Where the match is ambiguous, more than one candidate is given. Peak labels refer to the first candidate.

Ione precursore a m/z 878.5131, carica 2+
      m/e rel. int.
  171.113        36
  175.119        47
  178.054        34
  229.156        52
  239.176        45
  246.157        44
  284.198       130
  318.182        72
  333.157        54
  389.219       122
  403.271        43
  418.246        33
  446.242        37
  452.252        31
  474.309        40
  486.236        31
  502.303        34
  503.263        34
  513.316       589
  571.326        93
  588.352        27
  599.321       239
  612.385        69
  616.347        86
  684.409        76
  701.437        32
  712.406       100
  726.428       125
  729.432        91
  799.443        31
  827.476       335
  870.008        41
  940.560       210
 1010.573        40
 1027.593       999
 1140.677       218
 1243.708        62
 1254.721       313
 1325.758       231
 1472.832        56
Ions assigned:
b2 171.113
y1 175.119
y2 246.157
b3 284.198
int GLF 318.182
int FAN 333.157
int GLFA 389.219
int LFAN 446.242
a5 474.309
b5 502.303
y5 513.316
a6 588.352
b6-NH3 599.321
y6 612.385
b6 616.347
a7 701.437
b7-NH3 712.406
y7 726.428
b7 729.432
b8-NH3 799.443
y8 827.476
y9 940.560
y10-NH3 1010.573
y10 1027.593
y11 1140.677
b12 1243.708
y12 1254.721
y13 1325.758
y14 1472.832
Peptide call: IGLFANISLTNVPGLAR (near certain)
Modifications: none
Chemical formula: C80H134N22O22
Monoisotopic mass: 1755.0043 Da
Precursor mass error: +4.2 ppm
Intensity explained: 90%
Cleavages seen: 13 of 16
Measured neutral mass: 1755.012 Da
Residues whose order the peaks leave open: I1-G2, P13-L15

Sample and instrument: Digest: trypsin. Acquisition: HCD on Q Exactive.